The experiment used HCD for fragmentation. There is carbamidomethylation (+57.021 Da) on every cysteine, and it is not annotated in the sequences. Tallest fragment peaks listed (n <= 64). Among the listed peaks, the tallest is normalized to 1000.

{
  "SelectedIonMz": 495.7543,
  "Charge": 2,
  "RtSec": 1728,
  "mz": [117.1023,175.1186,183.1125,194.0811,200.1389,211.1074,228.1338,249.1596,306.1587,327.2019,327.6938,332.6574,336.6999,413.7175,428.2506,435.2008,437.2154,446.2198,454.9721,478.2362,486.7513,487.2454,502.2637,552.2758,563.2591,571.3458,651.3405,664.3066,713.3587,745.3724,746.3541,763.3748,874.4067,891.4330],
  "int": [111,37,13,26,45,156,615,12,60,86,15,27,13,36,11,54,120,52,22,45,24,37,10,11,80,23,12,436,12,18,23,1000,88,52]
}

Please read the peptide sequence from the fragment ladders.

Precursor m/z = 495.7543, charge = 2+, neutral mass = 989.494 Da.

Series: y; read from: C-terminus; start: water plus a proton (19.018):
y1 175.1186: +156.1008 = R
y2 306.1587: +131.0401 = M
y3 435.2008: +129.0421 = E
y4 563.2591: +128.0583 = Q
y5 664.3066: +101.0475 = T
y6 763.3748: +99.0682 = V
y7 891.4330: +128.0582 = Q
Remainder from the last y ion to MH+: 99.07 = V

Here is the b series, read from the N-terminus and starting from a proton (1.007):
b2 228.1338: +227.1265 = a gap that may be A + R, or L/I + N, or Q + V (this step gives no order)
b3 327.2019: +99.0681 = V
b4 428.2506: +101.0487 = T

The assignment is VQVTQEMR, and calculation gives its mass as 989.496 Da.

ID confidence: 0.99
Annotated peaks: 175.1186 (y1) | 200.1389 (a2) | 211.1074 (b2-NH3) | 228.1338 (b2) | 306.1587 (y2) | 327.2019 (b3) | 332.6574 (y5(2+)) | 428.2506 (b4) | 435.2008 (y3) | 437.2154 (y7-H2O(2+)) | 446.2198 (y7(2+)) | 486.7513 (p-H2O(2+)) | 487.2454 (p-NH3(2+)) | 563.2591 (y4) | 664.3066 (y5) | 746.3541 (y6-NH3) | 763.3748 (y6) | 874.4067 (y7-NH3) | 891.4330 (y7)